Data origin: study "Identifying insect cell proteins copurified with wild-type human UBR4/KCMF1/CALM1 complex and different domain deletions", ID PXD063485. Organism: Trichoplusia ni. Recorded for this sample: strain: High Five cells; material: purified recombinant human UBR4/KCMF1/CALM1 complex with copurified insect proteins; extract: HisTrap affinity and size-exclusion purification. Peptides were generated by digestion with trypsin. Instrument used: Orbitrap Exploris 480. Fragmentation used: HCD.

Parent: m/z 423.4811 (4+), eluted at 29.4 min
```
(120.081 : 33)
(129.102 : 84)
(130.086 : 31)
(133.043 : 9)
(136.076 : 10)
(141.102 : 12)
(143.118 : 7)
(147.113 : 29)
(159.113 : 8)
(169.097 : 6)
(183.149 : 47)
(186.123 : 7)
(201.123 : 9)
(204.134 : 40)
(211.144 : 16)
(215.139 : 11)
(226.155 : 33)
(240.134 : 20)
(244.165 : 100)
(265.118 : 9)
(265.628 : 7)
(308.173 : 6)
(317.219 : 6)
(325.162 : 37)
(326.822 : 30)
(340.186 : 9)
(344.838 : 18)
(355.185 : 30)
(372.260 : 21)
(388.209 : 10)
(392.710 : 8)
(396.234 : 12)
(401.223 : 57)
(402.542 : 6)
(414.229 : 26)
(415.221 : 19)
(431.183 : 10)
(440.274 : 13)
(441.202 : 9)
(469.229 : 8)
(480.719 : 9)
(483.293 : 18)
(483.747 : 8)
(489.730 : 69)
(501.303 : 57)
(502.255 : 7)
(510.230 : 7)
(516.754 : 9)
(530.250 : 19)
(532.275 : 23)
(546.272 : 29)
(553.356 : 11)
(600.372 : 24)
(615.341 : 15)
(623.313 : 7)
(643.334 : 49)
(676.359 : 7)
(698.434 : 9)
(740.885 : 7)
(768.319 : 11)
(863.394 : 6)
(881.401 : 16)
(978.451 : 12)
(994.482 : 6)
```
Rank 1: PLEEHKEDIVEKPK
Estimated probability: 0.99
Mods: none
Calculated mass: 1689.8938 Da
Precursor mass error: +0.9 ppm
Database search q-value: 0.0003
Organism: Trichoplusia ni
Stretches of unproven order: P1-L2, H5-D8
Ion assignments:
y1-18 129.102
y1-17 130.086
y1 147.113
a2 183.149
b2 211.144
y2-18 226.155
y2 244.165
b8^3 326.822
b3 340.186
y3 372.260
b4 469.229
b8-18^2 480.719
y4-18 483.293
b8^2 489.730
y4 501.303
int HKED 510.230
b9^2 546.272
y5 600.372
y11^2 676.359
y12^2 740.885
b8 978.451